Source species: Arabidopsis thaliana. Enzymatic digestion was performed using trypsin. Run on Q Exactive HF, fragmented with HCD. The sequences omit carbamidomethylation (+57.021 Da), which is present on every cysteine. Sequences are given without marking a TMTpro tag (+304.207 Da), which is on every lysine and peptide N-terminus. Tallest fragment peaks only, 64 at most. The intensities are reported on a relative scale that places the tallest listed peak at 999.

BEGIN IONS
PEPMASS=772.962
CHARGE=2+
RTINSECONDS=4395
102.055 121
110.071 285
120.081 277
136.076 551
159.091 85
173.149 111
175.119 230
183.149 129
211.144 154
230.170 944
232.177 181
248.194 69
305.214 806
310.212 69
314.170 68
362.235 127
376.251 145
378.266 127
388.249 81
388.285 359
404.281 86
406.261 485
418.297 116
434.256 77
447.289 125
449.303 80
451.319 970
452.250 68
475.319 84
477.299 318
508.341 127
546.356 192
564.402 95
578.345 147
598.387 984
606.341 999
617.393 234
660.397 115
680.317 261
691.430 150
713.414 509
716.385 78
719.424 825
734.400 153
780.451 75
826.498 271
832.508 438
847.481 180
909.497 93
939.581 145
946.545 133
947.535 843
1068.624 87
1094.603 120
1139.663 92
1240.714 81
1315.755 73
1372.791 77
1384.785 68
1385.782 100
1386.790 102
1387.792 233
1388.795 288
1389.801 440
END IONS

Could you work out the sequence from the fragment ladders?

The precursor sits at m/z 772.962 with charge 2+, so the neutral mass is 1543.909 Da.

Reading the y ions from the C-terminus, with water plus a proton (19.018) as the start:
y1 451.319: +432.301 = K(+304.21)
y2 598.387: +147.068 = F
y3 713.414: +115.027 = D
y4 826.498: +113.084 = L/I
y5 939.581: +113.083 = L/I
y6 1068.624: +129.043 = E
y7 1139.663: +71.039 = A
End of the y ladder to MH+: 405.25 = T with the terminal +304.21

b series | from N-terminus | start H+ (1.007):
b1 406.261: +405.254 = T with the terminal +304.21
b2 477.299: +71.038 = A
b3 606.341: +129.042 = E
b4 719.424: +113.083 = L/I
b5 832.508: +113.084 = L/I
b6 947.535: +115.027 = D
b7 1094.603: +147.068 = F
The whole peptide (MH+ - H2O) lies 432.30 above the last b ion, matching K(+304.21)

Spectrum assigned to TAELIDFK (calc. 1543.911 Da). The masses do not tell L from I, so that choice is not read from the ladders.

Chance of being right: 99%
What each peak is: 606.341 is b3 | 598.387 is y2 | 451.319 is y1 | 947.535 is b6 | 719.424 is b4 | 305.214 is tag ion | 713.414 is y3 | 406.261 is b1 | 832.508 is b5 | 477.299 is b2 | 120.081 is F immonium | 826.498 is y4 | 691.430 is a4 | 578.345 is a3 | 939.581 is y5 | 378.266 is a1 | 102.055 is E immonium | 1094.603 is b7 | 1139.663 is y7 | 1068.624 is y6 | 449.303 is a2 | 314.170 is AEL internal